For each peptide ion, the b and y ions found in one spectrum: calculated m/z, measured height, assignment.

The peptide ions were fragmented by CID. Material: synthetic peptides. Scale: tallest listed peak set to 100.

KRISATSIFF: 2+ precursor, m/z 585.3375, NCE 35
-----
166.086 (rel. 2) y1
285.203 (rel. 3) b2
313.155 (rel. 55) y2
329.206 (rel. 2) b6(2+)
372.722 (rel. 3) b7(2+)
398.287 (rel. 2) b3
426.239 (rel. 2) y3
429.264 (rel. 22) b8(2+)
485.319 (rel. 15) b4
502.798 (rel. 66) b9(2+)
521.290 (rel. 1) y9(2+)
556.357 (rel. 7) b5
614.318 (rel. 2) y5
657.404 (rel. 8) b6
685.356 (rel. 1) y6
744.436 (rel. 6) b7
857.520 (rel. 100) b8
1004.589 (rel. 11) b9
1041.573 (rel. 1) y9
-----

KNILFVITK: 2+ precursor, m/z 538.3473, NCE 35
-----
235.160 (rel. 11) b4(2+)
243.145 (rel. 18) b2
248.160 (rel. 16) y2
304.194 (rel. 5) y5(2+)
356.229 (rel. 8) b3
358.229 (rel. 5) b6(2+)
360.736 (rel. 8) y6(2+)
361.245 (rel. 13) y3
417.278 (rel. 8) y7(2+)
460.313 (rel. 29) y4
465.295 (rel. 24) b8(2+)
469.313 (rel. 53) b4
474.300 (rel. 21) y8(2+)
607.381 (rel. 32) y5
616.382 (rel. 13) b5
715.450 (rel. 16) b6
720.465 (rel. 39) y6
828.534 (rel. 16) b7
833.549 (rel. 32) y7
929.582 (rel. 29) b8
947.592 (rel. 100) y8
-----

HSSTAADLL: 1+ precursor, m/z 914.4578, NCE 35
-----
360.213 (rel. 1) y3
413.178 (rel. 5) b4
484.215 (rel. 11) b5
502.287 (rel. 2) y5
555.252 (rel. 18) b6
603.335 (rel. 1) y6
670.279 (rel. 75) b7
690.367 (rel. 6) y7
783.363 (rel. 100) b8
-----

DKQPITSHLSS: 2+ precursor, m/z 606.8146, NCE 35
-----
244.129 (rel. 11) b2
372.188 (rel. 26) b3
443.225 (rel. 4) y4
454.235 (rel. 9) b8(2+)
485.254 (rel. 2) y9(2+)
510.777 (rel. 26) b9(2+)
530.257 (rel. 11) y5
549.301 (rel. 19) y10(2+)
554.293 (rel. 100) b10(2+)
582.325 (rel. 12) b5
631.305 (rel. 16) y6
683.372 (rel. 7) b6
744.389 (rel. 2) y7
770.404 (rel. 3) b7
841.441 (rel. 81) y8
907.463 (rel. 8) b8
969.500 (rel. 9) y9
1020.547 (rel. 4) b9
-----

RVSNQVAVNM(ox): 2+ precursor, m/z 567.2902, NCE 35
-----
166.053 (rel. 5) y1
256.177 (rel. 1) b2
280.096 (rel. 62) y2
343.209 (rel. 2) b3
378.212 (rel. 2) b7(2+)
379.165 (rel. 24) y3
427.746 (rel. 3) b8(2+)
450.202 (rel. 32) y4
457.252 (rel. 3) b4
484.767 (rel. 6) b9(2+)
549.270 (rel. 23) y5
585.310 (rel. 8) b5
677.329 (rel. 2) y6
684.379 (rel. 38) b6
755.416 (rel. 38) b7
791.372 (rel. 1) y7
854.484 (rel. 100) b8
878.404 (rel. 2) y8
968.527 (rel. 19) b9
-----